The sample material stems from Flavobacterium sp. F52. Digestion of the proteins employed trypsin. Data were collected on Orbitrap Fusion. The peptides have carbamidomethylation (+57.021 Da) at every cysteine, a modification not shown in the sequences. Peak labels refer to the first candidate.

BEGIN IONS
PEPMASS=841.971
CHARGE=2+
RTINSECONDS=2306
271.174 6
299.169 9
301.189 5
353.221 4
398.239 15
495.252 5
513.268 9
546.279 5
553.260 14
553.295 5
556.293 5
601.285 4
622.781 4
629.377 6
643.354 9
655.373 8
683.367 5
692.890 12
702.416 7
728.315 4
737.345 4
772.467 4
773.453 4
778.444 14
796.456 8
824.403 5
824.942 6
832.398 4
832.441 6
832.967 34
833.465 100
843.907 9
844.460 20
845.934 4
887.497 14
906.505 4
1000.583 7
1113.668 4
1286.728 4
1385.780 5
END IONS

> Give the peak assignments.
a3+ at 271.174; b3+ at 299.169; b4+ at 398.239; b5-H2O+ at 495.252; b5+ at 513.268; b6-NH3+ at 553.260; y12++ at 643.354; a7+ at 655.373; b7+ at 683.367; y13++ at 692.890; y6+ at 702.416; y7+ at 773.453; b8-H2O+ at 778.444; b8+ at 796.456; prec-H2O++ at 832.967; prec-NH3++ at 833.465; y8+ at 887.497; y9+ at 1000.583; y10+ at 1113.668

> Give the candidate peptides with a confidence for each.
QGIVDGILNAGEQLKK (prob. 99%)

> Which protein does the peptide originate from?
TLP18.3, Psb32 and MOLO-1 founding protein of phosphatase (SAMN02927916_4596, A0ABY0M492, Flavobacterium anhuiense), residues 111 to 126 (not unique: other genes encoding it, 2).

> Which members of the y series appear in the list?
y6, y7, y8, y9, y10, y12 and y13.

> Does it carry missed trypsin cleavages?
1 in total, after K15.

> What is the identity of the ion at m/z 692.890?
m/z 692.890 is identified as y13++, representing the last 13 residues (VDGILNAGEQLKK), charge 2+.